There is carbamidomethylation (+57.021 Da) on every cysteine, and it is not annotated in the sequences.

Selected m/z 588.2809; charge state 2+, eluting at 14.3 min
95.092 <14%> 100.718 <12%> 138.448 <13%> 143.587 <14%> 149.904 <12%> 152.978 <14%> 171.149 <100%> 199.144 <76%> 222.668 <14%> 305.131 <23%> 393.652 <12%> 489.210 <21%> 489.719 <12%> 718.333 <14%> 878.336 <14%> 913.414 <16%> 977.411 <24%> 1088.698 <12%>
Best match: VVVCM(+15.99)EHSAK
Est. probability: 0.60
Competing matches: another sequence or form 0.40
Precursor neutral mass: 1174.547 Da
Ion assignments: 878.34 y7, 977.41 y8 +V, 489.21 y8^2, 199.14 b2 +VV, 913.41 y8-64, 171.15 a2

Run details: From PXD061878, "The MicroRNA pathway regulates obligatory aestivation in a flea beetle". Sample origin: Psylliodes chrysocephalus. The sample: material: whole body, adult females (pool of 4). Proteolysis: trypsin. Measured on Q Exactive (HCD).